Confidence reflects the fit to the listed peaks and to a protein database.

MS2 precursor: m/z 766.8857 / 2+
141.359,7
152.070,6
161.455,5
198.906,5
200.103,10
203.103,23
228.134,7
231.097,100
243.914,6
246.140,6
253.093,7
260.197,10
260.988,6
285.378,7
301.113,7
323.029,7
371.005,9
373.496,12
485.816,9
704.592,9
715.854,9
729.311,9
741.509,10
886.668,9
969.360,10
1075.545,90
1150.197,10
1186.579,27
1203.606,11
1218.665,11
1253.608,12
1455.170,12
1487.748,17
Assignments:
mz,ion
203.103,a2
228.134,int VQ
231.097,b2
260.197,y2
301.113,int DGQ
1075.545,y10
1186.579,y11-NH3
1203.606,y11
Sequence: TEVQGEDGQMVVIK (confidence 90%)
PTMs: none | Molecular formula: C64H109N17O24S | Theoretical neutral mass: 1531.7552 Da | Error: +1.1 ppm | Intensity explained: 55% | Cleavages seen: 4 of 13 | Protein match: DNA-directed RNA polymerase III subunit RPC4 (Polr3d, Q91WD1) | Species: Mus musculus | Observed mass: 1531.757 Da | Order taken from the database: T1-E2, G5-V12, I13-K14

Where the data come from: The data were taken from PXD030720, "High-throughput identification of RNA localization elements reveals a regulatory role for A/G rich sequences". The biological source of the sample is Mus musculus. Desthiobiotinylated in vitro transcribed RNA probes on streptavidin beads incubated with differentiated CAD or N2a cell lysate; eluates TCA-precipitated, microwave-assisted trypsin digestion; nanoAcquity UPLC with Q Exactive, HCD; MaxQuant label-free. Sample conditions: material: RNA pull-down eluate from differentiated neuronal cell lysate; extract: desthiobiotinylated RNA affinity purification. Proteins were digested with trypsin. These spectra were measured on Q Exactive HF. Peaks come from MaxQuant's processed lists, in which most multiply charged fragments are given as 1+.